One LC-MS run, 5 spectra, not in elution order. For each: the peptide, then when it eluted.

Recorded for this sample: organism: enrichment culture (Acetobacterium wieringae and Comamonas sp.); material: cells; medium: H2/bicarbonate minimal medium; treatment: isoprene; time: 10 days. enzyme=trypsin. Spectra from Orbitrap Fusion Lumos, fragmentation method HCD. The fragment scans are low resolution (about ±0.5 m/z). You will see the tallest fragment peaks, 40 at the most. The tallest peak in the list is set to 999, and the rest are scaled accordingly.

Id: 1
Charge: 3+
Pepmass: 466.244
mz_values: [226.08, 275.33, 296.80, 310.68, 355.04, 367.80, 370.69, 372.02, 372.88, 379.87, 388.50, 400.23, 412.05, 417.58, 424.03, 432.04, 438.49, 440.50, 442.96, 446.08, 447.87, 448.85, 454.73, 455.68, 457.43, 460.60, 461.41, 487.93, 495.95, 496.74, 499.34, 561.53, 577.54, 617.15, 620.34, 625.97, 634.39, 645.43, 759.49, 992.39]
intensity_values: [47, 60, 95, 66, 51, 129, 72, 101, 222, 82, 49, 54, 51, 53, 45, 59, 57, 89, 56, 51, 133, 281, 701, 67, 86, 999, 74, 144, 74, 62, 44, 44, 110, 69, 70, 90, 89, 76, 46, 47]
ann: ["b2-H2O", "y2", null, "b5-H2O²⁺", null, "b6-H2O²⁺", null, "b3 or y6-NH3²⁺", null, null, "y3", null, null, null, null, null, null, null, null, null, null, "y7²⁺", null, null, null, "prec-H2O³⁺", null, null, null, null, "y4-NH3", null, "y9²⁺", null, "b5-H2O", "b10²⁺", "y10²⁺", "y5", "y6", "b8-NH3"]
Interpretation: ENKEHNEQIKK (confidence 0.99)
Eluted at 17.8 min

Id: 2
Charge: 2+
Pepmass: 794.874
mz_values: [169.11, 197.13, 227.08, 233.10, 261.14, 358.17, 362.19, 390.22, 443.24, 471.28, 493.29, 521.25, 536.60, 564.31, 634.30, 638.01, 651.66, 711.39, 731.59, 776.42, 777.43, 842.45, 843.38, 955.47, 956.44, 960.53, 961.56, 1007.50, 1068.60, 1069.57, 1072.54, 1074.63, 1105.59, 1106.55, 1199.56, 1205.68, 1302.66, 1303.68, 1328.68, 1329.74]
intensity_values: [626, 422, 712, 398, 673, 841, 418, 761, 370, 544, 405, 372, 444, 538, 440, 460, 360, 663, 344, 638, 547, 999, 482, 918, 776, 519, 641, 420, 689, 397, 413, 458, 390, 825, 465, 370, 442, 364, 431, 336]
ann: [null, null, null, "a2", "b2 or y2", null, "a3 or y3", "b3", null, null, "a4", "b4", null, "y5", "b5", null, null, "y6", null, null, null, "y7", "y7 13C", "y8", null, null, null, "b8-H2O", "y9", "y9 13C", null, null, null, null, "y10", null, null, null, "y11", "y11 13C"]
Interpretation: YPEMIIMFSDTNK (confidence 0.99)
Eluted at 39.3 min

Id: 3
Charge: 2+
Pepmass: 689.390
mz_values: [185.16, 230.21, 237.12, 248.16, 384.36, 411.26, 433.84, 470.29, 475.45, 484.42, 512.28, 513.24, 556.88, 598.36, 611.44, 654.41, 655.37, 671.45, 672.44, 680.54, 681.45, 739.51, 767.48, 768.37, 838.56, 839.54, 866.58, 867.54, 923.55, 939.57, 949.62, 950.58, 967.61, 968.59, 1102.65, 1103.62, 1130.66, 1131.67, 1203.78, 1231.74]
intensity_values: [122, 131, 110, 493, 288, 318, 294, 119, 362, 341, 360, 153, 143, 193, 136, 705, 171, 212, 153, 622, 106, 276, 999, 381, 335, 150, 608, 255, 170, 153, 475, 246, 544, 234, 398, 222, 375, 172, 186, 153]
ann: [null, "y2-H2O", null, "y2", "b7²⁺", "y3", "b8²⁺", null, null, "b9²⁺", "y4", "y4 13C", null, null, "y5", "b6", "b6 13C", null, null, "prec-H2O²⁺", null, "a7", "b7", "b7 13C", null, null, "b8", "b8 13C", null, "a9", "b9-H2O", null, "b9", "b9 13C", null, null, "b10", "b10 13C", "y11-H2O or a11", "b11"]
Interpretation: REISPAIVTYTK (confidence 0.99)
Eluted at 29.1 min

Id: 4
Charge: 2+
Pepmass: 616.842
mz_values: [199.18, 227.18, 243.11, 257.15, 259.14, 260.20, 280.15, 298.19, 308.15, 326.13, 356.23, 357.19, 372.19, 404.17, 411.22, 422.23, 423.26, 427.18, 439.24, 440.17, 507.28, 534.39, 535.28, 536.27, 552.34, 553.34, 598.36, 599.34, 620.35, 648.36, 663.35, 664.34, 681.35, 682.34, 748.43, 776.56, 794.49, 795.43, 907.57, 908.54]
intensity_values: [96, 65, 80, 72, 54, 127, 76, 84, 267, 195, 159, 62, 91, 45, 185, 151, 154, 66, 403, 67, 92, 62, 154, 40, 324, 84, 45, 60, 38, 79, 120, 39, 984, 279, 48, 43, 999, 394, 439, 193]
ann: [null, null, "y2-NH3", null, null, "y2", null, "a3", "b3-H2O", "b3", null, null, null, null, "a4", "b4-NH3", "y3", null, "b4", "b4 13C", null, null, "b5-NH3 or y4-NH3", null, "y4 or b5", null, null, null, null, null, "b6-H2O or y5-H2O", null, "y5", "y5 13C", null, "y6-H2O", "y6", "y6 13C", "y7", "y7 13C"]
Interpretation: [Gln->pyro-Glu]-QTILLEEYIK (confidence 0.99)
Eluted at 43.2 min

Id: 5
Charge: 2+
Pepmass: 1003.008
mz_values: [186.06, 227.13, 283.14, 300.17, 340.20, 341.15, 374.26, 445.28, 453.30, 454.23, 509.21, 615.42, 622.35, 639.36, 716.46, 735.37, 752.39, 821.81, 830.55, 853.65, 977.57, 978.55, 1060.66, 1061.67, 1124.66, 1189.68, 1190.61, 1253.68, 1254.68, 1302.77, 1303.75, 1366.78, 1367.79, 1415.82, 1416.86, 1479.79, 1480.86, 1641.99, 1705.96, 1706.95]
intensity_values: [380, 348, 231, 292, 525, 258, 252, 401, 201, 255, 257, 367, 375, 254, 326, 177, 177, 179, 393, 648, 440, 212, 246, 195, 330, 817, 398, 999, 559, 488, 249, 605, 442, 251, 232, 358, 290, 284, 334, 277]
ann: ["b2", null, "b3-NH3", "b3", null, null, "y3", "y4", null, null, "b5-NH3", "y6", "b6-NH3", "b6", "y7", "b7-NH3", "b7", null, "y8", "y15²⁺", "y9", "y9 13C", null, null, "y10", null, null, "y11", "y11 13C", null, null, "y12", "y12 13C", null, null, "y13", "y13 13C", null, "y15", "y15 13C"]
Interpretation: GQNPELIEM[Oxidation]FNTGLANLK (confidence 0.99)
Eluted at 38.4 min